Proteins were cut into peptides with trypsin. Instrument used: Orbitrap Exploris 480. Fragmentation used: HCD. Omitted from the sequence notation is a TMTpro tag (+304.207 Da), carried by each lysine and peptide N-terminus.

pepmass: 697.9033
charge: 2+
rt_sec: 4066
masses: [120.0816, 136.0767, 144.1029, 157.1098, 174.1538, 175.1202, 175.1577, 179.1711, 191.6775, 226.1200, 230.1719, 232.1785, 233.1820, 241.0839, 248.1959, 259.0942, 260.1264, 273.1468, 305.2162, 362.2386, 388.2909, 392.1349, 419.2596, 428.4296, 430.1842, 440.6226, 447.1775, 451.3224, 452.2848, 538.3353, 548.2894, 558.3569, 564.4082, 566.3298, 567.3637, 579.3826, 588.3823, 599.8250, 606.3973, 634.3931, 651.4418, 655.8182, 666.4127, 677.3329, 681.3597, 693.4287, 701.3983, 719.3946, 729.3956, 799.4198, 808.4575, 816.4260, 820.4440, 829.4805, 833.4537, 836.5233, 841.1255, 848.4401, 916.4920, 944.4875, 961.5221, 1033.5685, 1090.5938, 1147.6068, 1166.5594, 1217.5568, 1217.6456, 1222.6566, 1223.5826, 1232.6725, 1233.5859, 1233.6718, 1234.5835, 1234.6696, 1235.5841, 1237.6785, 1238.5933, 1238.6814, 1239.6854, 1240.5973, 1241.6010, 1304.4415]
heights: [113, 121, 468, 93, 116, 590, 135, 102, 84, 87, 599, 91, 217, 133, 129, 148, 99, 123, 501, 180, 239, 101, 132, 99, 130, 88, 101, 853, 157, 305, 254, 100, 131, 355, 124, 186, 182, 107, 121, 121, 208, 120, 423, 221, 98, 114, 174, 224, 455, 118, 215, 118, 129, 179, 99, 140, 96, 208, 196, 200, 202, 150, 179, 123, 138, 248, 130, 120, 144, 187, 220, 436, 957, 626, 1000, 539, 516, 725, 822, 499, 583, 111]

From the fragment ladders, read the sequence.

From precursor m/z 697.9033 and charge 2+, the neutral mass comes to 1393.792 Da.

Reading from the C-terminal end, the y series starts at water plus a proton (19.018):
y1 451.3224: +432.3046 = K(+304.21)
y2 579.3826: +128.0602 = Q
y3 666.4127: +87.0301 = S
y4 829.4805: +163.0678 = Y
y6 1033.5685: +204.0880 = a gap that may be F + G (this step gives no order)
Interval from the last y ion to the full peptide (MH+): 361.23 = G with the terminal +304.21

Starting from a proton (1.007), the b series reads from the N-terminus:
b1 362.2386: +361.2313 = G with the terminal +304.21
b2 419.2596: +57.0210 = G
b3 566.3298: +147.0702 = F
b4 729.3956: +163.0658 = Y
b5 816.4260: +87.0304 = S
b6 944.4875: +128.0615 = Q
Gap between the last b ion and the whole peptide (MH+, less water): 432.30 = K(+304.21)

The peptide GGFYSQK is the match, with a theoretical mass of 1393.785 Da.

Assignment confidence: near certain, 99%
Peak identities:
451.3224: y1
579.3826: y2
666.4127: y3
829.4805: y4
1033.5685: y6
362.2386: b1
419.2596: b2
566.3298: b3
729.3956: b4
816.4260: b5
944.4875: b6
538.3353: a3
701.3983: a4
916.4920: a6
120.0816: imm(F)
136.0767: imm(Y)
305.2162: intact tag